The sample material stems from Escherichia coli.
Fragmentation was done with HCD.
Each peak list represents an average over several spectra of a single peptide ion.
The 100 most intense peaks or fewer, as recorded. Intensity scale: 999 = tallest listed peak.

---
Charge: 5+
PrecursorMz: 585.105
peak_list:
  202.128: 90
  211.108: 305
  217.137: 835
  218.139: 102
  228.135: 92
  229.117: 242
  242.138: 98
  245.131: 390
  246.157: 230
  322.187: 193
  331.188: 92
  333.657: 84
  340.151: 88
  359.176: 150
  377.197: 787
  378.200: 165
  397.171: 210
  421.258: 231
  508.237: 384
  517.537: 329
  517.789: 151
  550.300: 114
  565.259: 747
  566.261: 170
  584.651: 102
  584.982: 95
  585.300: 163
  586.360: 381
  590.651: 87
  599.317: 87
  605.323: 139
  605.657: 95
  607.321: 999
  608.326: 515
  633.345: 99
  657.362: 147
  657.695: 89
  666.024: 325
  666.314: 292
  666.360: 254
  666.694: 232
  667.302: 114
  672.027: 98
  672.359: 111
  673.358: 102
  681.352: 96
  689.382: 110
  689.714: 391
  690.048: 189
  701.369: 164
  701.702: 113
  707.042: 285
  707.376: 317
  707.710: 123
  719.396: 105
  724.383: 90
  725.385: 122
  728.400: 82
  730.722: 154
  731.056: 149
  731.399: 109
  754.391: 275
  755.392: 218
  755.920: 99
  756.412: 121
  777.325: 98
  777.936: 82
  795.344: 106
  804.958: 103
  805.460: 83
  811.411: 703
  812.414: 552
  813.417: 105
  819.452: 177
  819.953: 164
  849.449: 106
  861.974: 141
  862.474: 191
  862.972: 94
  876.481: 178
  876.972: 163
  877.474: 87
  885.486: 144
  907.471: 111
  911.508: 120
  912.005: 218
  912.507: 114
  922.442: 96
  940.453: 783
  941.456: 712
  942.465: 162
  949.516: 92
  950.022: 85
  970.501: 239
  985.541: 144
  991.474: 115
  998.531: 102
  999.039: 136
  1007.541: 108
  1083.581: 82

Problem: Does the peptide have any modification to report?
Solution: No modifications to list.

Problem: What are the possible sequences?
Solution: MLNPIVRKFQYGQHTVTLETGMMAR [99%]

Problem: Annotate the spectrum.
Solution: {"217.137": "a2+", "218.139": "a2+ 13C", "245.131": "b2+", "246.157": "y2+", "333.657": "y6++", "359.176": "b3+", "377.197": "y3+", "378.200": "y3+ 13C", "508.237": "y4+", "565.259": "y5+", "566.261": "y5+ 13C", "666.314": "y6+", "672.027": "b17+++", "672.359": "b17+++ 13C", "795.344": "y7+", "991.474": "y9-H2O+", "998.531": "b17-H2O++", "999.039": "b17-H2O++ 13C", "1007.541": "b17++"}

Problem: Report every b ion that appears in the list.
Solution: b2, b3 and b17.

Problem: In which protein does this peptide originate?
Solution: Polyribonucleotide nucleotidyltransferase (pnp, P05055), residues 1 to 25.